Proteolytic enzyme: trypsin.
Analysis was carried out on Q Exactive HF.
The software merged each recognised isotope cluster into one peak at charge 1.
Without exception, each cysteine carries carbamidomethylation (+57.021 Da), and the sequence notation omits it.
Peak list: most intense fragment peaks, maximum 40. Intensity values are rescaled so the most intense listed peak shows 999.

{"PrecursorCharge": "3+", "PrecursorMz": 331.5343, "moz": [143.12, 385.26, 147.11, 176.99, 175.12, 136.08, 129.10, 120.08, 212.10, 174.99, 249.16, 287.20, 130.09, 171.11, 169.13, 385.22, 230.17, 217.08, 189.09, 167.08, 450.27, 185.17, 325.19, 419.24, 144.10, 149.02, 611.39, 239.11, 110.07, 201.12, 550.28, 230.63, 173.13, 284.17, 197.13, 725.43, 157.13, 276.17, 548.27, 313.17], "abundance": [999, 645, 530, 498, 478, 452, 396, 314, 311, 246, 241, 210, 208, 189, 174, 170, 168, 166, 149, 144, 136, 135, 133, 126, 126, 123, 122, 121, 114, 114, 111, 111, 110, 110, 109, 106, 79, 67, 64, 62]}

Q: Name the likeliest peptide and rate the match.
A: GLPNLITHK
Match confidence: confident

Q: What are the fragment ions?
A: 143.12: a2, 147.11: y1, 129.10: y1-H2O, 130.09: y1-NH3, 171.11: b2, 385.22: y3, 325.19: internal LPN, 611.39: y5, 110.07: Imm-H, 284.17: y2, 725.43: y6

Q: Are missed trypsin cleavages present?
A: No, none.

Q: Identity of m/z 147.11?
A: The peak at m/z 147.11 belongs to y1, i.e. the last residue (K), charge 1+.

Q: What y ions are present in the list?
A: y1, y2, y3, y5 and y6.

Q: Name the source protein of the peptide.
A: Zinc finger protein 800 (Znf800, Q0VEE6), residues 80 to 88.